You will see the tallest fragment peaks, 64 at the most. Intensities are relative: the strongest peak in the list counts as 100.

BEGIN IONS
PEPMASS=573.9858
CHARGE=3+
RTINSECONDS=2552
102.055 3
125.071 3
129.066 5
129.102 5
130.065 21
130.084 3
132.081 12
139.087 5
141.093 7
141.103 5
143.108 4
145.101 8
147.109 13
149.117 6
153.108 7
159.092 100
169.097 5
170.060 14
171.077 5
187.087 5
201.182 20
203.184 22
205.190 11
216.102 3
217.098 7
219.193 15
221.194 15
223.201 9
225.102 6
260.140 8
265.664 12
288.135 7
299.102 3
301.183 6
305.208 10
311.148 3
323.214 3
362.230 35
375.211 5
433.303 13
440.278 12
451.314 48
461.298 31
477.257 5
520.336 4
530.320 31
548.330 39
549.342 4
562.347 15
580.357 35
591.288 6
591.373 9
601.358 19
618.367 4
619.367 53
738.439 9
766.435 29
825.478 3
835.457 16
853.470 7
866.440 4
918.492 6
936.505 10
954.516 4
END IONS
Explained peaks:
* 102.055 = E immonium
* 159.092 = W immonium
* 305.208 = whole tag
* 362.230 = b1
* 375.211 = y3-NH3(2+)
* 433.303 = a2
* 451.314 = y1
* 461.298 = b2
* 520.336 = a3
* 530.320 = b3-H2O
* 548.330 = b3
* 562.347 = y2-H2O
* 580.357 = y2
* 591.373 = a4
* 601.358 = b4-H2O
* 619.367 = b4
* 738.439 = a5
* 766.435 = b5
* 835.457 = b6-H2O
* 853.470 = b6
* 936.505 = b7-H2O
* 954.516 = b7
Best hit: [iTRAQ8plex]-GVSAFSTWEK[iTRAQ8plex] (prob. 0.99)
Modifications: an iTRAQ 8-plex tag on the N-terminus and an iTRAQ 8-plex tag on K10
Elemental formula: C65[13C]14H122N18[15N]2O22
Calculated monoisotopic mass: 1718.9453 Da
Mass error: -5.6 ppm
Explained intensity: 62%
Backbone bonds with an ion: 9 of 9
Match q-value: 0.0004

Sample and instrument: The sample analysed here came from Capra hircus. Sample details: strain: Anhui white goat; material: ovary; itraq mix: prepubertal and pubertal ovaries. Protease for the digest: trypsin. The mass spectrometer used for acquisition was Q Exactive HF.